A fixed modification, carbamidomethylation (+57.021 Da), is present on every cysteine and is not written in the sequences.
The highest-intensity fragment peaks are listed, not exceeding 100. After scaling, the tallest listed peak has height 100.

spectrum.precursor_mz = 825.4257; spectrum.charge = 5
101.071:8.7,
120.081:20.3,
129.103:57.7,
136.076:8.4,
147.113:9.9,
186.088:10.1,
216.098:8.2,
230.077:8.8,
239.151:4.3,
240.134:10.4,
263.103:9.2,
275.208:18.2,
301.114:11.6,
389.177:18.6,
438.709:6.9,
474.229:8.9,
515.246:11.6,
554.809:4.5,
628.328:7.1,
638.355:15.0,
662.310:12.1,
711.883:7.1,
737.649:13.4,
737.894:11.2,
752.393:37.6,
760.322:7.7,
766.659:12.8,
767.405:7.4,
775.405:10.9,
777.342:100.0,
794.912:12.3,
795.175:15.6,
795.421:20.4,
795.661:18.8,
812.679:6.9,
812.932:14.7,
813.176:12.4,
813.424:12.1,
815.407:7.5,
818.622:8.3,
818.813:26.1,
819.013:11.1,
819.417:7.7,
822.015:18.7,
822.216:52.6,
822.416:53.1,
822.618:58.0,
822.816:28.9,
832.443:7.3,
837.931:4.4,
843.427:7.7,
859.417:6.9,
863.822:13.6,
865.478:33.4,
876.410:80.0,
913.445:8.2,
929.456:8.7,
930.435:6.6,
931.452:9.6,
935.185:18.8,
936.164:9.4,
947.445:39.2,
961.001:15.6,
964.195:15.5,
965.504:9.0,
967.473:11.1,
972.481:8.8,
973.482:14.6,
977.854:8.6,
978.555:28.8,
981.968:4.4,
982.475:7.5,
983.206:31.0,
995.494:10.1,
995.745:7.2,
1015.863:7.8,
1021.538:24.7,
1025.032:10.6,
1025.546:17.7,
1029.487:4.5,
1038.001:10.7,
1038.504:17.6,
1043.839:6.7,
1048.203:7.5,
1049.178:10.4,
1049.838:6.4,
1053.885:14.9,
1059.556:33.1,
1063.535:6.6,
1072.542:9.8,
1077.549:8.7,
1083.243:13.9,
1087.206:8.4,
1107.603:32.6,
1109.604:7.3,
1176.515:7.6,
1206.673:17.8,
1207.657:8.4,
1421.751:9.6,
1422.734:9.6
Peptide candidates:
1) KQEEFDVANN[+0.9840]GSSQANKLIKEELQSQVELLNSFEKK - fairly high, 85%
2) KQEEFDVAN[+0.9840]NGSSQANKLIKEELQSQVELLNSFEKK - very low, 10%
Too few site-determining ions to place the modification firmly.
PTMs: deamidation on N10 | Molecular formula: C178H288N48O64 | Theoretical neutral mass: 4122.0757 Da | Mass error: +4.0 ppm | Matched intensity: 66% | Bond coverage: 21 of 35 | Taxon: Homo sapiens | Measured neutral mass: 4122.092 Da
Peak annotations for the leading candidate: 777.342 (b6); 876.410 (b7); 822.618 (parent-NH3^5 M+3); 129.103 (y1-H2O); 822.416 (parent-NH3^5 M+2); 822.216 (parent-NH3^5 M+1); 947.445 (b8); 752.393 (y6); 865.478 (y7); 1059.556 (y28+++); 1107.603 (y9); 983.206 (y26+++); 978.555 (y8); 1021.538 (y27+++); 120.081 (imm F); 935.185 (y24+++); 822.015 (parent-NH3^5); 389.177 (b6++); 275.208 (y2); 1206.673 (y10); 1038.504 (b19++ M+1); 961.001 (y16++); 964.195 (y25+++); 638.355 (y5); 1083.243 (y29+++); 662.310 (b5); 515.246 (b4); 301.114 (internal-ANN[+0.9840]); 775.405 (y13++); 1038.001 (b19++); 1025.032 (y17++); 240.134 (b2-NH3); 1049.178 (b28+++); 186.088 (internal-AN); 147.113 (y1); 1421.751 (y12); 263.103 (internal-FD); 474.229 (b8++); 230.077 (internal-NN[+0.9840]); 101.071 (imm Q); 216.098 (internal-SQ); 760.322 (b6-NH3); 1176.515 (b10); 438.709 (b7++); 930.435 (b8-NH3); 1029.487 (b19-NH3++); 239.151 (b2-H2O)

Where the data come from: The sample is from Homo sapiens. Conditions of this sample: extract: whole proteome; method: triplex SILAC (light/medium/heavy), basic reversed-phase fractionation, Q Exactive; silac mix: light DMSO, medium lenalidomide 1 uM, heavy lenalidomide 10 uM; fraction: 11. Cleaved with trypsin. Peptides were fragmented with HCD.